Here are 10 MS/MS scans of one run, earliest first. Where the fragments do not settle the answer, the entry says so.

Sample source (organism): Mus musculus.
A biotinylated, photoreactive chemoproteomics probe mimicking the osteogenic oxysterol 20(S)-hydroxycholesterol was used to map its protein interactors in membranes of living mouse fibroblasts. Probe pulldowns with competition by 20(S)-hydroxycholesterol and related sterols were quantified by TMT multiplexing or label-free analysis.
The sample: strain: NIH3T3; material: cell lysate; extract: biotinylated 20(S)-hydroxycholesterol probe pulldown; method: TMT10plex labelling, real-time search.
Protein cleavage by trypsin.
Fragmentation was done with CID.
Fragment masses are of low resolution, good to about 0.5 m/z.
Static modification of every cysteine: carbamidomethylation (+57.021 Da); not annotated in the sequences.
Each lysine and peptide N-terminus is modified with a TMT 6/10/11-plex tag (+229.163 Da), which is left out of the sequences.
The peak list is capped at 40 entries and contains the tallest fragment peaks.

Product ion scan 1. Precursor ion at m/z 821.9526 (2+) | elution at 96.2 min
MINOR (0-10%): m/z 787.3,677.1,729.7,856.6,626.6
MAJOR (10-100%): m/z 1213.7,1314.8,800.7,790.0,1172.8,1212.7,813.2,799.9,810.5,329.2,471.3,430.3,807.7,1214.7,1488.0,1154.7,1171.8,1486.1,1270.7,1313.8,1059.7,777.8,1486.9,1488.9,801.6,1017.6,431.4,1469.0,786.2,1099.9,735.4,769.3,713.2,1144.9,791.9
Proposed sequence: VTPVCNASLPAQR as its M+1 isotope
How sure: 75%
Fragment ions:
471.3 y4
856.6 y8
1212.7 y11
1313.8 y12
329.2 b1
430.3 b2
626.6 b4
1171.8 b9
1154.7 b9-NH3

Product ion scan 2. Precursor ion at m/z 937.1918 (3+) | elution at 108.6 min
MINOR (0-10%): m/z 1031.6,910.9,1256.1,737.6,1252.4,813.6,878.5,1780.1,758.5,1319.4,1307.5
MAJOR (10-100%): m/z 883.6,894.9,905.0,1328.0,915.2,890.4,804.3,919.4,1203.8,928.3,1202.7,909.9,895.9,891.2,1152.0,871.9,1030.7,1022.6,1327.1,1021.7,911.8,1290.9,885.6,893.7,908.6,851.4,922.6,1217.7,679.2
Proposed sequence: KGAAEDGDKLDIGNTEMK as its M+1 isotope
How sure: 90%
Fragment ions:
737.6 y4
851.4 y5
908.6 y6
1021.7 y7
804.3 y10^2
890.4 y12^2
1030.7 b6
1202.7 b8
894.9 b11^2
1152.0 b16^2
885.6 b11-H2O^2
758.5 a4
1031.6 b6+i

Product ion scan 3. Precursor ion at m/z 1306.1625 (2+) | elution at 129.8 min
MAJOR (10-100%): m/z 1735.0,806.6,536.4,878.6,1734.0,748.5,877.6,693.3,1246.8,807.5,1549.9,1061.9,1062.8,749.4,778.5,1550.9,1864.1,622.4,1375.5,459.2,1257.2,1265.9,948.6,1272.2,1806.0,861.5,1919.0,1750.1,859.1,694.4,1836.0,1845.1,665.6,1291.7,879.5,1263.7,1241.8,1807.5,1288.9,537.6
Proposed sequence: GGDYALAPGSQTSDLSLPDCK as its M+1 isotope
How sure: 99%
Fragment ions:
536.4 y2
748.5 y4
861.5 y5
948.6 y6
1061.9 y7
1263.7 y9
1734.0 y14
459.2 b3
622.4 b4
693.3 b5
806.6 b6
877.6 b7
1246.8 b11
1549.9 b14
1750.1 b16
1845.1 b17-H2O
665.6 a5
778.5 a6
537.6 y2+i
694.4 b5+i
749.4 y4+i
807.5 b6+i
1550.9 b14+i

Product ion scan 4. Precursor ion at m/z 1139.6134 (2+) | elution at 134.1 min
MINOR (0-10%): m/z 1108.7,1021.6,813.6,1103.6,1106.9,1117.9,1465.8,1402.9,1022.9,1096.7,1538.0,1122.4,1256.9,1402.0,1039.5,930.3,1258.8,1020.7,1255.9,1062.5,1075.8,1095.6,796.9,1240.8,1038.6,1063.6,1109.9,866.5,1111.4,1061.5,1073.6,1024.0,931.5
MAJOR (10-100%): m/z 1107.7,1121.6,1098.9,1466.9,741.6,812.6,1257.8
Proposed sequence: GIVNGAAPELPVPTGGPM[+15.9949]AGAR as its M+1 isotope
How sure: 60%
Fragment ions:
1465.8 y15
741.6 b6
812.6 b7
1038.6 b9
1020.7 b9-H2O
1021.6 b9-NH3

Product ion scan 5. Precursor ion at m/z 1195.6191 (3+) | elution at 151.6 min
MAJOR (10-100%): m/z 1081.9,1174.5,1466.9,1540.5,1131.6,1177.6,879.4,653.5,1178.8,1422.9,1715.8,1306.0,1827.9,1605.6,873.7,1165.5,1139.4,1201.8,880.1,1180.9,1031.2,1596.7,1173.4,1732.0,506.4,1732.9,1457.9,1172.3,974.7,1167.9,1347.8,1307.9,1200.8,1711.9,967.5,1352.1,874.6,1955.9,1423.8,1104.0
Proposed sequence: YLFPSEVELDCEDEAKPETPTAVEK as its M+1 isotope
How sure: 99%
Fragment ions:
873.7 y6
974.7 y7
1200.8 y9
879.4 y12^2
1081.9 y15^2
1139.4 y16^2
1596.7 y24^2
506.4 b2
653.5 b3
1307.9 b9
1422.9 b10
1711.9 b12
1955.9 b14
1306.0 b18^2
874.6 y6+i
1423.8 b10+i

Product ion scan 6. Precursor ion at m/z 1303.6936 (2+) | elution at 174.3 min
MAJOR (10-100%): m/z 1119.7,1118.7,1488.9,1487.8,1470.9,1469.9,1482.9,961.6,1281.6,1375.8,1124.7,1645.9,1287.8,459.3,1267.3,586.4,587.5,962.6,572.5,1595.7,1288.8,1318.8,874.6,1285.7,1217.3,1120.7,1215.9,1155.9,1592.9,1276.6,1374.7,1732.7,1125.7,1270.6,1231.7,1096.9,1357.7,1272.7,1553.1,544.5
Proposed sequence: TQLPYEYYSLPFCQPIK as its M+1 isotope
How sure: 99%
Fragment ions:
586.4 y3
874.6 y5
1118.7 y7
1231.7 y8
1318.8 y9
459.3 b2
572.5 b3
961.6 b6
1124.7 b7
1287.8 b8
1374.7 b9
1487.8 b10
1357.7 b9-NH3
1469.9 b10-H2O
544.5 a3
962.6 b6+i
1125.7 b7+i
1288.8 b8+i

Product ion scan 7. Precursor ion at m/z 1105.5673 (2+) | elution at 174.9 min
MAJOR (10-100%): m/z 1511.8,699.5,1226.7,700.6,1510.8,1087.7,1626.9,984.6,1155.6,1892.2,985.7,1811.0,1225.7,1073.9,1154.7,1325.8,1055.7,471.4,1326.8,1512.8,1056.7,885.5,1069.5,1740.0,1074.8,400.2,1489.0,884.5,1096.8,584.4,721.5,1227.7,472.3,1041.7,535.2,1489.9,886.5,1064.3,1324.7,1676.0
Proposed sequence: GIAIDWVAGNVYWTDSGR as its M+1 isotope
How sure: 75%
Alternatives: GIAIDWVAGN[+0.9840]VYWTDSGR [25%]
Deamidation and a 13C precursor both add about 1 Da.
Fragment ions, assuming the first:
535.2 y5
721.5 y6
884.5 y7
1154.7 y10
1225.7 y11
1324.7 y12
1510.8 y13
400.2 b2
471.4 b3
584.4 b4
699.5 b5
885.5 b6
984.6 b7
1055.7 b8
1226.7 b10
1325.8 b11
1489.0 b12
700.6 b5+i
886.5 b6+i
1227.7 b10+i
1326.8 b11+i
1489.9 b12+i

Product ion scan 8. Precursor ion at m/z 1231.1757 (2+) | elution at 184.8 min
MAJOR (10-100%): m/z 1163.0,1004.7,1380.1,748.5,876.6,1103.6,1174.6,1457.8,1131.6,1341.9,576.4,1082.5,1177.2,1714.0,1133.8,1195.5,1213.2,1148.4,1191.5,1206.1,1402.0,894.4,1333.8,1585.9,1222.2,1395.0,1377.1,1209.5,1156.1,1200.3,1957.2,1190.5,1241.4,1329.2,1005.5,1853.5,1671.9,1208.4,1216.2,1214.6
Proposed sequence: LYLEQQVQFYETIAEK as its M+1 isotope
How sure: 40%
Alternatives: LYLEQQVQ[+0.9840]FYETIAEK [20%]
Deamidation and a 13C precursor both add about 1 Da.
Fragment ions, assuming the first:
576.4 y3
1082.5 y7
748.5 b4
876.6 b5
1004.7 b6
1103.6 b7
1005.5 b6+i

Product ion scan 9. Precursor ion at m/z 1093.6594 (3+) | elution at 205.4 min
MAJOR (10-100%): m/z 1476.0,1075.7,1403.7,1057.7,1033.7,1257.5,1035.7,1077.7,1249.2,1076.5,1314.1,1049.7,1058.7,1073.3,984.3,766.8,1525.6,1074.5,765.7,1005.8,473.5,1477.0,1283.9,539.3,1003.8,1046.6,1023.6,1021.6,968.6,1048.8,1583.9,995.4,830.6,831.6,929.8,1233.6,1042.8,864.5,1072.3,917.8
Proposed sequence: VPLLLPNVSALESQIEMGN[+0.9840]IVKPK as its M+1 isotope
How sure: 45%
Alternatives: VPLLLPNVSALESQIEMGNIVKPK as its M+2 isotope [40%]
Deamidation and a 13C precursor both add about 1 Da.
Fragment ions, assuming the first:
473.5 y2
830.6 y3
929.8 y4
1042.8 y5
1257.5 y19^2
1314.1 y20^2
984.3 y23^3
539.3 b3
765.7 b5
1075.7 b8
1476.0 b12
1403.7 b22^2
1049.7 y15-H2O^2
1057.7 b8-H2O
1023.6 y14^2 or b17-H2O^2
1076.5 b8+i
1477.0 b12+i

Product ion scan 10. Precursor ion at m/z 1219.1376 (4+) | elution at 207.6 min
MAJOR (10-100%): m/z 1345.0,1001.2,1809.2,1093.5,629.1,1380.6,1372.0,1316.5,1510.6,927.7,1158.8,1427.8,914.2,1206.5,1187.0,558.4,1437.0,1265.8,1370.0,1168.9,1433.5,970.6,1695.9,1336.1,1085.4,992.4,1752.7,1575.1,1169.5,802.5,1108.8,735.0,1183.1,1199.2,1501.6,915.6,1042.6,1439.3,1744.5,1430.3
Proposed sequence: TNIPFLQNVLNNQQFLAGTVDTQFIDENPELFQLRPAQNR as its M+1 isotope
How sure: 25%
Alternatives: TNIPFLQNVLNNQQFLAGTVDTQFIDEN[+0.9840]PELFQLRPAQNR [20%]; TNIPFLQNVLNNQQFLAGTVDTQ[+0.9840]FIDENPELFQLRPAQNR [15%]; TNIPFLQNVLNNQQFLAGTVDTQFIDENPELFQLRPAQN[+0.9840]R [10%]
Fragment ions, assuming the first:
1372.0 y11
735.0 y12^2
914.2 y15^2
970.6 y16^2
1158.8 y19^2
1265.8 y21^2
1316.5 y22^2
1345.0 y23^2
1380.6 y24^2
1437.0 y25^2
1510.6 y26^2
1752.7 y30^2
1168.9 y30^3
1809.2 y31^2
1206.5 y31^3
1439.3 y37^3
558.4 b3
802.5 b5
915.6 b6
1370.0 b10
1501.6 y26-H2O^2
1336.1 y23-H2O^2 or y23-NH3^2